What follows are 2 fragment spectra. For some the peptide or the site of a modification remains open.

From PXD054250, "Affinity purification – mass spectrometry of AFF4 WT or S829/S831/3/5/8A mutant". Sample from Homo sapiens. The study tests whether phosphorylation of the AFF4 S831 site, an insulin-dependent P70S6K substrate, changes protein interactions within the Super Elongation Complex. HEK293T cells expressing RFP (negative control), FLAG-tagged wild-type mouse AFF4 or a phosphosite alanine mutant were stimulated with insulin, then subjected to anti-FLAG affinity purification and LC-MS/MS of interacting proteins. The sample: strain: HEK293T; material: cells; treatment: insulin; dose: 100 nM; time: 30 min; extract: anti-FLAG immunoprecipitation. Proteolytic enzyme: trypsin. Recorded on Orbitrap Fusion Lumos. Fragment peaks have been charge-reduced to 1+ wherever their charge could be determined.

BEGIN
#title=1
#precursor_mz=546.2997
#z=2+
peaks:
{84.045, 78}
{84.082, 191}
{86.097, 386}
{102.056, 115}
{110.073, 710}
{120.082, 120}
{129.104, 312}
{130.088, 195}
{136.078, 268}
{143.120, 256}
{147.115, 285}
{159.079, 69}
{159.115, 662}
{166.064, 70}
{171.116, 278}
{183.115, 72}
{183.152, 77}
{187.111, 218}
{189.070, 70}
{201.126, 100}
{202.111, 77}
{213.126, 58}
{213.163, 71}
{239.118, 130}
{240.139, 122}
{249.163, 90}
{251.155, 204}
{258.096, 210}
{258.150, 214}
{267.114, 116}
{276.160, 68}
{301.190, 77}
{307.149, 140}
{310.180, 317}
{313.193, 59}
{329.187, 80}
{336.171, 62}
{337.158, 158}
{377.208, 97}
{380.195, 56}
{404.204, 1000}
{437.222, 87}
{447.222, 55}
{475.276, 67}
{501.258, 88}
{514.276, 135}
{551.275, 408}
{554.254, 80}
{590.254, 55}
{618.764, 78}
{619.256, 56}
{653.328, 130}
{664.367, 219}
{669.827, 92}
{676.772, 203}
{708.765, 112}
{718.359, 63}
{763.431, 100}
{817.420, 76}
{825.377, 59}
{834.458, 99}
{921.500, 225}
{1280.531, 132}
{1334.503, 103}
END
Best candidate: VASAVLFPC[Carbamidomethyl]K
Confidence: 0.99
Other candidates: none close
Elemental formula: C50H82N12O13S | Calculated mass: 1090.5845 Da | Mass error: +0.3 ppm | Matched intensity: 43% | Stretches of unproven order: V1-A2
Matched peaks: 404.20 is y3; 551.28 is y4; 86.10 is L/I immonium; 129.10 is y1-H2O; 147.12 is y1; 171.12 is b2; 143.12 is a2; 921.50 is y8; 664.37 is y5; 258.15 is b3; 130.09 is y1-NH3; 84.08 is K-NH3 immonium; 307.15 is y2; 240.14 is b3-H2O; 120.08 is F immonium; 763.43 is y6; 329.19 is b4; 301.19 is a4

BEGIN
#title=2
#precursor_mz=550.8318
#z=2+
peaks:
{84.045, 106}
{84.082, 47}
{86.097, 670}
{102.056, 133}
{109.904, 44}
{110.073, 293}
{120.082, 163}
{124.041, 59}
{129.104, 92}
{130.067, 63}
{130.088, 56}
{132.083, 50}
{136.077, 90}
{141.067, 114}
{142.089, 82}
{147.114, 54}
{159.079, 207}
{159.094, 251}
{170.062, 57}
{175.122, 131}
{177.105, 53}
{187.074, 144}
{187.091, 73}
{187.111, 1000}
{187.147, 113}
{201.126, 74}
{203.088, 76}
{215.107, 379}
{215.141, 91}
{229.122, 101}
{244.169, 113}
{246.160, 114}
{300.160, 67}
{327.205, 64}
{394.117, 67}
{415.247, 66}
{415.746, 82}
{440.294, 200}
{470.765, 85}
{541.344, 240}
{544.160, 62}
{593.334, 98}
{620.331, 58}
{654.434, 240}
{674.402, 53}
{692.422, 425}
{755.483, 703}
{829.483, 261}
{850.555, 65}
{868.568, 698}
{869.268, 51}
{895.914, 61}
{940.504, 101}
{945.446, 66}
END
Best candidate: no reliable match